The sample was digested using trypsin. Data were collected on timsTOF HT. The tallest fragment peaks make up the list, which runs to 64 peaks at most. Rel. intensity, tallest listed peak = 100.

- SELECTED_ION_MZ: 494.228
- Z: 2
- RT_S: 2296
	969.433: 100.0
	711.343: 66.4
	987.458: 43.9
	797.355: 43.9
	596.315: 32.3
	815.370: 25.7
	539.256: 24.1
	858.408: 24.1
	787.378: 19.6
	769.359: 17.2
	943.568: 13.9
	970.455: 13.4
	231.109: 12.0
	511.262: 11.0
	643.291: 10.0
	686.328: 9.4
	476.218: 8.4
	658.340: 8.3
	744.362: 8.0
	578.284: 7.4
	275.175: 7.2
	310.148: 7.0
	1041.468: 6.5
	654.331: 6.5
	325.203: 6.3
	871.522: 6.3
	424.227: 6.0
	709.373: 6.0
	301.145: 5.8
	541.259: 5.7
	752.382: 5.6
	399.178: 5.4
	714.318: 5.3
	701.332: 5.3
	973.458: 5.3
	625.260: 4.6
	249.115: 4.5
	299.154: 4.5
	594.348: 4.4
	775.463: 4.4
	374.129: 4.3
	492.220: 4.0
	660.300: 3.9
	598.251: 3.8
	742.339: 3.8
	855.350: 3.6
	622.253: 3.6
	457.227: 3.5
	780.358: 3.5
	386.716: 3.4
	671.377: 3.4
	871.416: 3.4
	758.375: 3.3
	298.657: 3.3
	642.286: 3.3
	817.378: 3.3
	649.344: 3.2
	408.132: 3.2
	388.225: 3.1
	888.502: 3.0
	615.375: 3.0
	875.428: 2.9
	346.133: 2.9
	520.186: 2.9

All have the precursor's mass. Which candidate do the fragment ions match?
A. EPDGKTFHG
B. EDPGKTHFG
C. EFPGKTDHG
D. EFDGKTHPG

Candidate D: EFDGKTHPG. Per candidate, the matched b and y ions number 2 for A, 2 for B, 2 for C and 6 for D.

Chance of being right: 99%
Annotation:
310.15  y3
596.32  y6
298.66  y6²⁺
711.34  y7
858.41  y8
815.37  b7
374.13  b3-H2O
660.30  b6-H2O
797.36  b7-H2O
399.18  b7-H2O²⁺
987.46  precursor
424.23  int(GKTH)